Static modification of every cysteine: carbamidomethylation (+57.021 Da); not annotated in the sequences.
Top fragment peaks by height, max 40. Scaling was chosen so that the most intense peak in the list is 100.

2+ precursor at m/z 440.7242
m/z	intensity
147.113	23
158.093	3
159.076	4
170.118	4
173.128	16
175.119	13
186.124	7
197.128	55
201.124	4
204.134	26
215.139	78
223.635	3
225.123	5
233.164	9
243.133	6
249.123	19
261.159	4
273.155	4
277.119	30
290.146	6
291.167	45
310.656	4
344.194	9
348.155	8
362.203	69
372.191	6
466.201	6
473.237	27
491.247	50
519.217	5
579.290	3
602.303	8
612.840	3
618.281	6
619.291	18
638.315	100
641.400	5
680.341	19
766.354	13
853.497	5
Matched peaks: 147.113 is y1, 215.139 is a2, 225.123 is b2-H2O, 233.164 is int. LF-CO, 243.133 is b2, 249.123 is int. FE-CO, 261.159 is int. LF, 277.119 is int. FE, 310.656 is y5-H2O++, 344.194 is y3-H2O, 362.203 is y3, 372.191 is b3-H2O, 473.237 is y4-H2O, 491.247 is y4, 638.315 is y5
ID: ELFEQSK, very high, 98%
PTMs: none
Error: +0.1 ppm
Bond coverage: 4 of 6
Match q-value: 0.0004
Protein's organism: Homo sapiens
Observed mass: 879.434 Da
Order taken from the database: E1-L2, Q5-S6

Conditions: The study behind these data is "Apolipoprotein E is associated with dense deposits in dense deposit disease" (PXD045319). This one is from Homo sapiens. Recorded for this sample: material: laser-microdissected glomeruli (FFPE kidney biopsy); clinical group: dense deposit disease. Proteolytic enzyme: trypsin.